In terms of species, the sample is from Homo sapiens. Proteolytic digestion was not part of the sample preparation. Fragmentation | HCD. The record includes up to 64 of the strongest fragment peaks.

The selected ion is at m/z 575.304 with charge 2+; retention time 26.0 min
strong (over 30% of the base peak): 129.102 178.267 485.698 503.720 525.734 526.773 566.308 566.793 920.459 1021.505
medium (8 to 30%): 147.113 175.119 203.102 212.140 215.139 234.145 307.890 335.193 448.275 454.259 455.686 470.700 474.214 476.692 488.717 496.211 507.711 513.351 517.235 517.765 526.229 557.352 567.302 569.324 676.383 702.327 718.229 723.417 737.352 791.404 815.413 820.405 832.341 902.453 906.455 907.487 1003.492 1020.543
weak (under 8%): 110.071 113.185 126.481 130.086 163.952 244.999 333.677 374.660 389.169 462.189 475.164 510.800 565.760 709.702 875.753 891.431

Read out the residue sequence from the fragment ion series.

Precursor (2+) at m/z 575.304: neutral mass 1148.593 Da.

From the C-terminus, the y series, with water plus one proton (19.018) as its origin:
y1 147.113: +128.095 = K
y2 234.145: +87.032 = S
y3 335.193: +101.048 = T
y4 448.275: +113.082 = L/I
y6 676.383: +228.108 = tentatively D + L/I, or E + V, or M + P, order unknown
y7 791.404: +115.021 = D
y8 920.459: +129.055 = E
y9 1021.505: +101.046 = T
Subtracting the last y ion from MH+: 128.10 = K

b series from the N-terminal end, starting value H+ (1.007):
b? 474.214: +473.207 = a gap, not read here
b? 702.327: +228.113 = tentatively D + L/I, or E + V, or M + P, order unknown
b? 815.413: +113.086 = L/I
b? 1003.492: +188.079 = tentatively G + M, or S + T, order unknown
The whole peptide (MH+ - H2O) lies 128.10 above the last b ion, matching K

Together the steps give KTED(228.113 Da)LTSK, with each open stretch written as its mass. L is written for L/I.

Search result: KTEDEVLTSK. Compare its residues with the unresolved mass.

228.113 Da is EV, whose residues add up to 228.111.
The peptide's calculated mass is 1148.592 Da.

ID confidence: 0.99
Ions assigned:
129.102 y1-H2O
1021.505 y9
566.793 precursor-NH3^2
920.459 y8
566.308 precursor-H2O^2
234.145 y2
335.193 y3
147.113 y1
1003.492 b9
448.275 y4
791.404 y7
702.327 b6
474.214 b4
815.413 b7
676.383 y6
902.453 y8-H2O
212.140 b2-H2O
475.164 int(TEDE)
130.086 y1-NH3